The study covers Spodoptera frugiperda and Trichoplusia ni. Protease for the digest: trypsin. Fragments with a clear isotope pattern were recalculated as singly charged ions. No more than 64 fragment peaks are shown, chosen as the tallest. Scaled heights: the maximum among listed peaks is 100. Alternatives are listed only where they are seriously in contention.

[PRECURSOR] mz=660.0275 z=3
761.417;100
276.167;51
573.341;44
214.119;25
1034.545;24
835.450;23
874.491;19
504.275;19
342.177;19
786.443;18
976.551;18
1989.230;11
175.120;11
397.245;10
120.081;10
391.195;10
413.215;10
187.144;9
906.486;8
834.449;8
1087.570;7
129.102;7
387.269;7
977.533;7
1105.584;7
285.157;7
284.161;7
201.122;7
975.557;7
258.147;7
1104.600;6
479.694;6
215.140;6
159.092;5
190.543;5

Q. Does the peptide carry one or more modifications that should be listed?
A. No modification to report.

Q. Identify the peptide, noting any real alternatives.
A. LTSIITGSTETITGVIDTR
Est. probability: 0.99

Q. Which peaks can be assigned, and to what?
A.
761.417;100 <y7>
276.167;51 <y2>
573.341;44 <none>
214.119;25 <none>
1034.545;24 <none>
835.450;23 <none>
874.491;19 <b9>
504.275;19 <y4>
342.177;19 <none>
786.443;18 <none>
976.551;18 <none>
1989.230;11 <none>
175.120;11 <y1>
397.245;10 <b4-18>
120.081;10 <none>
391.195;10 <y3>
413.215;10 <none>
187.144;9 <a2>
906.486;8 <none>
834.449;8 <none>
1087.570;7 <y10-17>
129.102;7 <none>
387.269;7 <none>
977.533;7 <none>
1105.584;7 <none>
285.157;7 <none>
284.161;7 <b3-18>
201.122;7 <internal SI>
975.557;7 <y9>
258.147;7 <internal TGV>
1104.600;6 <none>
479.694;6 <none>
215.140;6 <b2>
159.092;5 <none>
190.543;5 <none>

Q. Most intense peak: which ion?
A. m/z 761.417: y7, the last 7 residues (TGVIDTR), charge 1+.

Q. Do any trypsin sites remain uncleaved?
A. Zero missed sites.

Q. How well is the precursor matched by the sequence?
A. Theoretical m/z 660.0283; mass error -1.2 ppm.

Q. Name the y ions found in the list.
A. y1, y2, y3, y4, y7 and y9.